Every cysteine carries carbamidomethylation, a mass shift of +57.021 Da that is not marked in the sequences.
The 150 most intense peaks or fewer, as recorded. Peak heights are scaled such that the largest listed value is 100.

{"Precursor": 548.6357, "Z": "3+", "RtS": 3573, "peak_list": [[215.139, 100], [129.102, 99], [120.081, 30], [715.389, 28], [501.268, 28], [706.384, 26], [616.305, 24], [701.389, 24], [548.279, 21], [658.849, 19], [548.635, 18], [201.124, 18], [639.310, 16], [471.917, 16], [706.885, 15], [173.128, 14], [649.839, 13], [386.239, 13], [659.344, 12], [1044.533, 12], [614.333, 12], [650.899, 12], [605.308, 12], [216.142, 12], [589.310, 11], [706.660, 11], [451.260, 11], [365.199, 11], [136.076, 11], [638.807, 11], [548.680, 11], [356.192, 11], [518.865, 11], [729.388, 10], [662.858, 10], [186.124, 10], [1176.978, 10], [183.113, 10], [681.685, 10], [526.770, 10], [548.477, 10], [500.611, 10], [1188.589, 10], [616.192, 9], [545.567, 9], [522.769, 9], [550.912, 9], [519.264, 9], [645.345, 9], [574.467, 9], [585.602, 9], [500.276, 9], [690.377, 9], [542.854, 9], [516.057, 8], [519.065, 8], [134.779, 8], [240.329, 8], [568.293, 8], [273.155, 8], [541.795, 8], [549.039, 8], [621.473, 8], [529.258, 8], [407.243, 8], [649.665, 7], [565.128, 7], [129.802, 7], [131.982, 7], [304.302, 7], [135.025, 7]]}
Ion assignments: 215.14 y2 +PV, 616.31 b5, 729.39 b6 +L, 365.20 b6++, 1044.53 b9 +TVD, 522.77 b9++, 1188.59 b11 +SG, 658.85 b12++ +K, 356.19 b6-H2O++, 649.84 b12-H2O++, 706.38 b13-H2O++, 548.64 precursor+++, 273.16 int. SGK, 386.24 int. SGKL, 216.14 y2 M+1, 706.89 b13-H2O++ M+1
Possible sequences: {"DRSEKLTVDSGKLPV": 0.99}
Modifications: none | Molecular formula: C70H122N20O25 | Calculated mass: 1642.8890 Da | Precursor error: -2.3 ppm | Bond coverage: 6 of 14 | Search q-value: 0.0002 | From protein: Uncharacterized protein LOC113496134 (LOC113496134, A0A7E5VRY9) | Position in protein: 1028-1042 | Species: Trichoplusia ni | Neutral mass: 1642.885 Da | Residues whose order the peaks leave open: D1-K5, T7-D9, S10-G11, P14-V15

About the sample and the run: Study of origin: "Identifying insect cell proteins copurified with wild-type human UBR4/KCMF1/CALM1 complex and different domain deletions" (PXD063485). The analysed material came from Trichoplusia ni. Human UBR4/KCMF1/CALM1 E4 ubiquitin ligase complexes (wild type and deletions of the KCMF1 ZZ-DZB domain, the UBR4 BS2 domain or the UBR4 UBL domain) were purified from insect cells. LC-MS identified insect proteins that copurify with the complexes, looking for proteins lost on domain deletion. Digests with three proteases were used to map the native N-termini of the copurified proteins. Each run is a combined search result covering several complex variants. Sample details: strain: High Five cells; material: purified recombinant human UBR4/KCMF1/CALM1 complex with copurified insect proteins; extract: HisTrap affinity and size-exclusion purification. Proteolysis: Asp-N. Run on Orbitrap Exploris 480, fragmented with HCD.